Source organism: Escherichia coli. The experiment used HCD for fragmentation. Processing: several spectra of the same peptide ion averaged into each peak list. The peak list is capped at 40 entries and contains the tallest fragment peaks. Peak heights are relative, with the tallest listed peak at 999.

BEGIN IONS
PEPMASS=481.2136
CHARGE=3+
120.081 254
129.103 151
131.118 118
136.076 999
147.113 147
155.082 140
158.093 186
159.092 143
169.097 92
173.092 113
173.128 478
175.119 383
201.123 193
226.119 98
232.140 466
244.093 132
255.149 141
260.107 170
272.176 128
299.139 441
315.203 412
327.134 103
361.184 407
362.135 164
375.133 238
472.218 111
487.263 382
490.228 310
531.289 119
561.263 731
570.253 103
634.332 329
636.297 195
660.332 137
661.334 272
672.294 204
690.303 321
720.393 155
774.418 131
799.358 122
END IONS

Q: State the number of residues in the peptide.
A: Residues: 12.

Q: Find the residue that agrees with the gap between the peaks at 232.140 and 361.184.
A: The gap amounts to 129.044; the matching residue is glutamate (E) at residue mass 129.043.

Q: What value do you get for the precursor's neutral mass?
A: First m/z − 1.00728, then × 3: 1440.619 Da.

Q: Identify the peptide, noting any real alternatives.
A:
- MQDYTLEAEEGR, secure, 99%

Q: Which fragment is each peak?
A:
ion	m/z
imm Y	136.076
y5	561.263
y2	232.140
y3	361.184
y1	175.119
y6	690.303
y4	490.228
b3	375.133
y6-H2O	672.294
y1-NH3	158.093
b2	260.107
int. QD	244.093
y4-H2O	472.218

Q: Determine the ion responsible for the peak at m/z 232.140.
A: That's y2 at m/z 232.140, in other words the last 2 residues (GR), charge 1+.